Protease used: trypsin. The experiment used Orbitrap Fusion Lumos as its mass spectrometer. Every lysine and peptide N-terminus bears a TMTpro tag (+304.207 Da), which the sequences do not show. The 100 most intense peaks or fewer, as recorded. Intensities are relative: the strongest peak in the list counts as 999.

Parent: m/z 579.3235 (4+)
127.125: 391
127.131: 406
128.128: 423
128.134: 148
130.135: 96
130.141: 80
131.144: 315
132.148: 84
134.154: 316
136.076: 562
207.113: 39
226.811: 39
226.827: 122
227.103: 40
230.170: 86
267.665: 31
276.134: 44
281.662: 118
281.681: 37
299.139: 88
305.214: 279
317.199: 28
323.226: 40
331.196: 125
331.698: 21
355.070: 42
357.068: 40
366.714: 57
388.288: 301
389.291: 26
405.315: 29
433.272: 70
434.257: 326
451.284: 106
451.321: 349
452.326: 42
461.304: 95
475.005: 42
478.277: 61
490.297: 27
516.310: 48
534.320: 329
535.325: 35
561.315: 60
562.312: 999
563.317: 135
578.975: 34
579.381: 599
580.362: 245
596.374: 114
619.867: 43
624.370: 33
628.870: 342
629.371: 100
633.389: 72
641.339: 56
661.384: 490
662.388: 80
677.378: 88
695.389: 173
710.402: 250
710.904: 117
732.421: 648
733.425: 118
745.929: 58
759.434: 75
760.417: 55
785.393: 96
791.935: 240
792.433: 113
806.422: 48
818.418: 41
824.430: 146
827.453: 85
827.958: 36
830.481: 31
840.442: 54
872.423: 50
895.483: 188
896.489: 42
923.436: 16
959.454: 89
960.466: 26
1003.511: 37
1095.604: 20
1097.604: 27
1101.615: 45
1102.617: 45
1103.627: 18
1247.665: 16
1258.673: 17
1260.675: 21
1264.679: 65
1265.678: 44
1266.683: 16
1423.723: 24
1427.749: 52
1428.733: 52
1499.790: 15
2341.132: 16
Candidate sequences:
1) EQVAYYKEDEK (99%)
PTMs: only the fixed ones
Mass error: -1.1 ppm
Bonds covered: 9 of 10
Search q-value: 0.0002
Order not shown by the fragments: D9-E10
Ion assignments:
127.13 → tag reporter
127.13 → tag reporter
128.13 → tag reporter
128.13 → tag reporter
130.14 → tag reporter
130.14 → tag reporter
131.14 → tag reporter
132.15 → tag reporter
134.15 → tag reporter
136.08 → imm. Y
281.68 → y2-H2O^2
305.21 → intact tag
434.26 → b1
451.32 → y1
452.33 → y1 13C
534.32 → a2
535.33 → a2 13C
562.31 → b2
563.32 → b2 13C
596.37 → int. YK
619.87 → y5-H2O^2
628.87 → y5^2
629.37 → y5^2 13C
633.39 → a3
661.38 → b3
662.39 → b3 13C
677.38 → y3-H2O
695.39 → y3
710.40 → y6^2
710.90 → y6^2 13C
732.42 → b4
733.43 → b4 13C
745.93 → b7^2
759.43 → int. YYK
791.94 → y7^2
792.43 → y7^2 13C
806.42 → y4-H2O
824.43 → y4
827.45 → y8^2
827.96 → y8^2 13C
840.44 → int. YKED
895.48 → b5
896.49 → b5 13C